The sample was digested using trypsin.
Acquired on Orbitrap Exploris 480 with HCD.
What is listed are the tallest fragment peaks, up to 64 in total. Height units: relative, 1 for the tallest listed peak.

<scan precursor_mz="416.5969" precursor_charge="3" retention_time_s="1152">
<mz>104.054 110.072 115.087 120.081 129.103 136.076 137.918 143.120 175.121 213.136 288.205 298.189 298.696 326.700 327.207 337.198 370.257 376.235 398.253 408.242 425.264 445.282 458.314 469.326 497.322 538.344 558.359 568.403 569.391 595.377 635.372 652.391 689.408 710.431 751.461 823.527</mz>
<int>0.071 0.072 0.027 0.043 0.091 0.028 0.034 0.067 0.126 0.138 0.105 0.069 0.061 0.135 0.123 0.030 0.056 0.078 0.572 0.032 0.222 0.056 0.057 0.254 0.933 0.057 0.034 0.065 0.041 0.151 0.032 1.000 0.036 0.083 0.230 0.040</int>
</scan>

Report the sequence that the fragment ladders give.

Precursor (3+) at m/z 416.5969: neutral mass 1246.769 Da.

The y series goes from the C-terminus, and its starting value is water plus a proton (19.018):
y1 175.121: +156.103 = R
y2 288.205: +113.084 = L/I
y3 425.264: +137.059 = H
y4 538.344: +113.080 = L/I
y5 595.377: +57.033 = G
y6 652.391: +57.014 = G
y7 751.461: +99.070 = V
Interval from the last y ion to the full peptide (MH+): 496.32 = a stretch that the mass alone does not identify

b ions: N-terminus first, starting mass one proton (1.007):
b ion 398.253: +397.246 = a stretch that the mass alone does not identify
b ion 497.322: +99.069 = V
b ion 710.431: +213.109 = a gap that could be G + R, or N + V
b ion 823.527: +113.096 = L/I
Taking water and the last b ion from MH+ leaves 406.24 = a stretch that the mass alone does not identify

These singly charged ions give only part of the sequence: <gap 397.246>VVGGLHLR. Read L as L or I.

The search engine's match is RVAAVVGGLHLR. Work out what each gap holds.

397.246 Da is RVAA, whose residues add up to 397.244.
Peptide mass: 1246.762 Da (calculated).

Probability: 0.99
Peak assignments:
* 110.072 = immonium H
* 120.081 = b2-NH3(2+)
* 175.121 = y1
* 213.136 = y3(2+)
* 288.205 = y2
* 298.189 = y5(2+)
* 298.696 = b6(2+)
* 326.700 = y6(2+)
* 327.207 = b7(2+)
* 370.257 = a4
* 376.235 = y7(2+)
* 398.253 = b4
* 408.242 = y3-NH3
* 425.264 = y3
* 469.326 = a5
* 497.322 = b5
* 538.344 = y4
* 595.377 = y5
* 635.372 = y6-NH3
* 652.391 = y6
* 710.431 = b8
* 751.461 = y7
* 823.527 = b9